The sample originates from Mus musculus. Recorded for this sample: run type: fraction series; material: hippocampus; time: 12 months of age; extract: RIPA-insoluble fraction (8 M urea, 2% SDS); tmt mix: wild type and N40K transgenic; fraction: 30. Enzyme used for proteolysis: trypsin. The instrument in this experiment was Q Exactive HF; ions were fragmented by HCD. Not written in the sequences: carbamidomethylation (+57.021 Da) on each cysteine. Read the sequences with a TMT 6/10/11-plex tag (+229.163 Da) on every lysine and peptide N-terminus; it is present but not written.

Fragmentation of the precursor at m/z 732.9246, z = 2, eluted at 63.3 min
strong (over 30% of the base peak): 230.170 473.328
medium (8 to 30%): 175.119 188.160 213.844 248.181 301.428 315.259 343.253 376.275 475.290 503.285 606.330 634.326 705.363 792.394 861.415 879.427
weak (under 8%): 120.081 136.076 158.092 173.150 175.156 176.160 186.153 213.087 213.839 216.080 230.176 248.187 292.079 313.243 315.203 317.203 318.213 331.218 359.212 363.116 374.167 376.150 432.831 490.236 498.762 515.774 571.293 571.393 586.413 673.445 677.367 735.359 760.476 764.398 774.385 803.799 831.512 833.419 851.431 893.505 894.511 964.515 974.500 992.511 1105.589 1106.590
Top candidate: LCMASSLPK
Probability correct: 0.90
Not ruled out: none
Molecular formula: C58[13C]8H115N13[15N]2O17S2; Monoisotopic mass: 1463.8246 Da; Error: +6.9 ppm; Bonds covered: 8 of 8; Protein's organism: Mus musculus; Measured neutral mass: 1463.835 Da; Stretches of unproven order: none
Fragment annotation: [(230.170, "intact tag"), (292.079, "CM internal"), (315.259, "a(1)"), (343.253, "b(1)"), (363.116, "CMA internal"), (376.275, "y(1)"), (473.328, "y(2)"), (475.290, "a(2)"), (503.285, "b(2)"), (586.413, "y(3)"), (606.330, "a(3)"), (634.326, "b(3)"), (673.445, "y(4)"), (677.367, "a(4)"), (705.363, "b(4)"), (760.476, "y(5)"), (764.398, "a(5)"), (774.385, "b(5)-H2O"), (792.394, "b(5)"), (831.512, "y(6)"), (851.431, "a(6)"), (861.415, "b(6)-H2O"), (879.427, "b(6)"), (964.515, "a(7)"), (974.500, "b(7)-H2O"), (992.511, "b(7)")]